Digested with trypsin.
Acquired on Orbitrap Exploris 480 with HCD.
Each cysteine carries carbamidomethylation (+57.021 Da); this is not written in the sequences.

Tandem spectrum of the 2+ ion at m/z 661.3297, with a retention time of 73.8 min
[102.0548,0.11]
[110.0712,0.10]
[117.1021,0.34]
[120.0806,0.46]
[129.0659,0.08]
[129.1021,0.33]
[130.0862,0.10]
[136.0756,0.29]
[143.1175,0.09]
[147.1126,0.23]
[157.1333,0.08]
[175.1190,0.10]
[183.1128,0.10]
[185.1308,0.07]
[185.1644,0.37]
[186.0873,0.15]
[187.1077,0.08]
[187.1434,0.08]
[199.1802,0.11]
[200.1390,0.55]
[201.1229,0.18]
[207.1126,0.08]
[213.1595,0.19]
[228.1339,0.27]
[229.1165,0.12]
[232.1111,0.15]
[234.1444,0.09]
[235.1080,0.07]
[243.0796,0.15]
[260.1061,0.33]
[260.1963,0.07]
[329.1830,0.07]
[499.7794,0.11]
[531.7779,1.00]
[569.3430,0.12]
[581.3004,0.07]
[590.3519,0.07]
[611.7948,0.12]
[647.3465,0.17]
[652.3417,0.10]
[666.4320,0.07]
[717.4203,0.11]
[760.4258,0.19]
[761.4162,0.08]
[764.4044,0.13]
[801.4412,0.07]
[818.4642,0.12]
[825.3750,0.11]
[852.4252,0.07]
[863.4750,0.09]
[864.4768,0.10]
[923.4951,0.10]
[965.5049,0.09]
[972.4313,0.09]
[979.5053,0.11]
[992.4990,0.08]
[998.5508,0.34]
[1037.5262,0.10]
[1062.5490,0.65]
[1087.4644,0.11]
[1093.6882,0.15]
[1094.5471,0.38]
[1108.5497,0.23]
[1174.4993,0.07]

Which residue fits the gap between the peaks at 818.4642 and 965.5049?
Observed difference: 147.0407. Matching residue: methionine (M) with oxidation. Residue mass: 147.0354.

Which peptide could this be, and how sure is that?
VCPM[+15.9949]DLTAALSK, probability 0.99

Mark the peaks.
531.7779 → y10^2+
1062.5490 → y10
998.5508 → y10-64
129.1021 → y1-18
260.1061 → b2
147.1126 → y1
232.1111 → a2
818.4642 → y8
611.7948 → y11^2+
499.7794 → y10-64^2+
130.0862 → y1-17
234.1444 → y2
965.5049 → y9
590.3519 → y6
801.4412 → y8-17

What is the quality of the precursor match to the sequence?
The theoretical value, m/z 661.3282, yields a relative error of +2.3 ppm.

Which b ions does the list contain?
b2.

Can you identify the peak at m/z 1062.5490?
The peak at m/z 1062.5490 is y10: the last 10 residues (PMDLTAALSK), charge 1+.

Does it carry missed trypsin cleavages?
Count: 0.